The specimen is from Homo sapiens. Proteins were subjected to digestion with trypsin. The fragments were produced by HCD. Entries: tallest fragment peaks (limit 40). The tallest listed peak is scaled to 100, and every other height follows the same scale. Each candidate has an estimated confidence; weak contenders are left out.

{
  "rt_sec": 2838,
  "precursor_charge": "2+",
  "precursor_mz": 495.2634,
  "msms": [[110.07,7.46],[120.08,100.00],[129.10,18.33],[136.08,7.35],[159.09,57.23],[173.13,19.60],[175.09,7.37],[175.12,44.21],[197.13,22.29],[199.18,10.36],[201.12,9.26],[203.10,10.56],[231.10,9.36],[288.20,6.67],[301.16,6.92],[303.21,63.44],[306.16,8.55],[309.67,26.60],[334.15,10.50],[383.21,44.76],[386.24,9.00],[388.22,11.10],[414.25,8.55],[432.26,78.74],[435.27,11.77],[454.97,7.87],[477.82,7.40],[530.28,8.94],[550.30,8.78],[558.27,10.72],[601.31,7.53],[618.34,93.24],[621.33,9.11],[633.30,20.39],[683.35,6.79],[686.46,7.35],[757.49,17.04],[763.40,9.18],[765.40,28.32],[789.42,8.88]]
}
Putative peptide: [Gln->pyro-Glu]-QLFWEKR
Posterior probability: 0.99
PTMs: cyclisation to pyroglutamate on the N-terminus; Chemical formula: C48H68N12O11; Calculated mass: 988.5131 Da; Error: -0.8 ppm; Bond coverage: 5 of 6; Neutral mass: 988.512 Da; Order not shown by the fragments: Q1-L2
Matched peaks: y1 175.12; y2 303.21; y3 432.26; y4 618.34; y4++ 309.67; y5 765.40; y5++ 383.21; b4 558.27; y3-H2O 414.25; y4-NH3 601.31; y4-NH3++ 301.16; a2 197.13; a4 530.28; FW-CO internal 306.16; FW internal 334.15; Imm-F 120.08; Imm-W 159.09